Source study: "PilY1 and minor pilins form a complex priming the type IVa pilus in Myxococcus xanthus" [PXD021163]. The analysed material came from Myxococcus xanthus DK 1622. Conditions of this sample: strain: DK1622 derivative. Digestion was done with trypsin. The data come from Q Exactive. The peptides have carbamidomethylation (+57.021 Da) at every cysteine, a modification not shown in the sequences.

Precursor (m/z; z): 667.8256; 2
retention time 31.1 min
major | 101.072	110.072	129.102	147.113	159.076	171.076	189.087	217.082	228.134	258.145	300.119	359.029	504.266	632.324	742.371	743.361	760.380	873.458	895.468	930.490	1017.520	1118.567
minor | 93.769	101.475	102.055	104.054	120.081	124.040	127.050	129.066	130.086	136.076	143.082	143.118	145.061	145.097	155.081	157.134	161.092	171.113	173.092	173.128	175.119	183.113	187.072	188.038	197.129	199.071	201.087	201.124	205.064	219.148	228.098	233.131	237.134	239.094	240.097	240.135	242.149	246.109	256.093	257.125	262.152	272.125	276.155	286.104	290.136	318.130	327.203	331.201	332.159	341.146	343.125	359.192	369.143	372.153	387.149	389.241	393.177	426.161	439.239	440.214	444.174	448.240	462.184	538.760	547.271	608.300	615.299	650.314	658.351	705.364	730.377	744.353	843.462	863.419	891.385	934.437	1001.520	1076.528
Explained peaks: 101.07 [imm. Q]; 102.06 [imm. E]; 127.05 [internal-SG-H2O]; 129.10 [y1-H2O]; 130.09 [y1-NH3]; 143.12 [internal-GI-CO]; 145.06 [internal-SG]; 147.11 [y1]; 171.11 [internal-GI]; 189.09 [a2]; 199.07 [b2-H2O]; 217.08 [b2]; 228.10 [internal-TSG-H2O]; 242.15 [internal-IQ]; 246.11 [internal-TSG]; 257.13 [internal-QQ]; 258.15 [y2-H2O]; 276.16 [y2]; 290.14 [a3]; 300.12 [b3-H2O]; 318.13 [b3]; 359.19 [internal-TSGI]; 372.15 [internal-QQD]; 387.15 [b4-H2O]; 389.24 [y3]; 444.17 [b5-H2O]; 462.18 [b5]; 504.27 [y4]; 608.30 [y11-H2O^2]; 615.30 [y5-NH3]; 632.32 [y5]; 742.37 [y6-H2O]; 743.36 [y6-NH3]; 760.38 [y6]; 873.46 [y7]; 930.49 [y8]; 1017.52 [y9]; 1118.57 [y10]
First choice: TDTSGIQQDLEK
How sure: very strong, 99%
PTMs: none
Elemental formula: C54H91N15O24
Calculated mass: 1333.6361 Da
Cleavages seen: 10 of 11
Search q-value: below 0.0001
Residues whose order the peaks leave open: T1-D2